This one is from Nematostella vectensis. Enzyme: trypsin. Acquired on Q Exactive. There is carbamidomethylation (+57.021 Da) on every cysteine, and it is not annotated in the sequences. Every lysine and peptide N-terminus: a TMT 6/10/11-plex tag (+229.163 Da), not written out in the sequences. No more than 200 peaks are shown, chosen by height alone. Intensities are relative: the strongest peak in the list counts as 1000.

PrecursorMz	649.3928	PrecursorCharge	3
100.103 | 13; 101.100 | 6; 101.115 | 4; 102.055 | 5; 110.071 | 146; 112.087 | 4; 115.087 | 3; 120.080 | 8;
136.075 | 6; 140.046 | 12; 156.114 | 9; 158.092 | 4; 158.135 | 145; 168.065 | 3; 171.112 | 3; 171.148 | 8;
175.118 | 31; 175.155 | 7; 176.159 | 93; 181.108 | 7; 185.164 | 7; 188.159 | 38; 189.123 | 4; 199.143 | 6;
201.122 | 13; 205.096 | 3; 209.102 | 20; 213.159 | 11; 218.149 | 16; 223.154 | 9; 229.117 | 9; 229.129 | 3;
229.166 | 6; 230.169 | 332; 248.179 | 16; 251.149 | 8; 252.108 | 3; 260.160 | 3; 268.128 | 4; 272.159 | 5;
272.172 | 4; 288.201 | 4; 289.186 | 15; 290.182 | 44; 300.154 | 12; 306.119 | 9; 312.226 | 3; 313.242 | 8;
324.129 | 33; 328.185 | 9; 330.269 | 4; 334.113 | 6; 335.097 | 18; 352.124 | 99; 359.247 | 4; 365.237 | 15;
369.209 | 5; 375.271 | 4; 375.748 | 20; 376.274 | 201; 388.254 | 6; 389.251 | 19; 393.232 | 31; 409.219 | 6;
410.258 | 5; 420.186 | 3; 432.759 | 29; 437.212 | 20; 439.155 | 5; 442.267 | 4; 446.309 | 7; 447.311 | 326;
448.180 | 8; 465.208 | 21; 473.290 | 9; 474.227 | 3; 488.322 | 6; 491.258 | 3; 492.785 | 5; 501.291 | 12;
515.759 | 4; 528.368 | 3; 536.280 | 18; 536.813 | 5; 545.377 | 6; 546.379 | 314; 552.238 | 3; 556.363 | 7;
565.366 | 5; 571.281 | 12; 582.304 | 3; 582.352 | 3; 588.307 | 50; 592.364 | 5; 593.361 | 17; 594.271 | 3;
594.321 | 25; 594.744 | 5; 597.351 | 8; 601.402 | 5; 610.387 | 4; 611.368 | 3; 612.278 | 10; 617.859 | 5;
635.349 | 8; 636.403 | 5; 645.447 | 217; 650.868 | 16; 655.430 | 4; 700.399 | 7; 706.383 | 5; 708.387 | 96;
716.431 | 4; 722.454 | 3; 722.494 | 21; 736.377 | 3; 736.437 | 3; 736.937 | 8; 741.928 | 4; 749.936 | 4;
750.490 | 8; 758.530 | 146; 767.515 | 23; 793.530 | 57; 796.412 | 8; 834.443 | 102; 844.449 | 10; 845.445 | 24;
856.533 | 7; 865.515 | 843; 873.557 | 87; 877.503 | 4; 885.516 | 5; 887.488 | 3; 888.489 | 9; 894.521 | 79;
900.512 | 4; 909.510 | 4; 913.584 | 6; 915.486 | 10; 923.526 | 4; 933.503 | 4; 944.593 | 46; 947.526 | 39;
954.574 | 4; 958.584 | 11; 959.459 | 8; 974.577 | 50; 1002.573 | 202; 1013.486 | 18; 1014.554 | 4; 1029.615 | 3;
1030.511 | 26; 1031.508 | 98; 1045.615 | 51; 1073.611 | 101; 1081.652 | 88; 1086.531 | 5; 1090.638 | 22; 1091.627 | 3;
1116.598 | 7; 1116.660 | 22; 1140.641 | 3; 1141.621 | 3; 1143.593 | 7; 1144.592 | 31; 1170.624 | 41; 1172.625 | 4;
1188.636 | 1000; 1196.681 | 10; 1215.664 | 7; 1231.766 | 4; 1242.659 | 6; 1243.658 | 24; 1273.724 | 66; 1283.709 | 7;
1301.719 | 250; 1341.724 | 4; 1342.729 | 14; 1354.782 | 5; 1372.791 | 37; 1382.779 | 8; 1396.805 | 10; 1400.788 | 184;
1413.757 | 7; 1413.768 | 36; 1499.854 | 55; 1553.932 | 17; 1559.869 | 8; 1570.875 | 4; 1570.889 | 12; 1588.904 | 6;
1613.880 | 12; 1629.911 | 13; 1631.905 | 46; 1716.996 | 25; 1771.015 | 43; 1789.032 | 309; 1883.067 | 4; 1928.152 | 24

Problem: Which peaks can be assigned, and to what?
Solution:
376.274  y1
447.311  y2
546.379  y3
645.447  y4
758.530  y5
873.557  y6
944.593  y7
1081.652  y8
1196.681  y9
1553.932  y10
393.232  b1
750.490  b2
375.748  b2(2+)
865.515  b3
1002.573  b4
1073.611  b5
1188.636  b6
1301.719  b7
1400.788  b8
1499.854  b9
1570.889  b10
359.247  y1-NH3
528.368  y3-H2O
856.533  y6-NH3
492.785  b4-H2O(2+)
1170.624  b6-H2O
1283.709  b7-H2O
1382.779  b8-H2O
365.237  a1
722.494  a2
974.577  a4
1045.615  a5
1273.724  a7
1372.791  a8
171.112  int VA
171.148  int VV-CO
181.108  int HA-CO
185.164  int IV-CO
199.143  int VV
201.122  int DI-CO
209.102  int HA
213.159  int IV
229.117  int DI
300.154  int ADI
312.226  int IVV
324.129  int DHA
328.185  int DIV
437.212  int HADI
439.155  int DHAD
473.290  int KD
110.071  immonium H
136.075  immonium Y
230.169  whole tag

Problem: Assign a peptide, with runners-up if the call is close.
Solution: YKDHADIVVAK (0.99)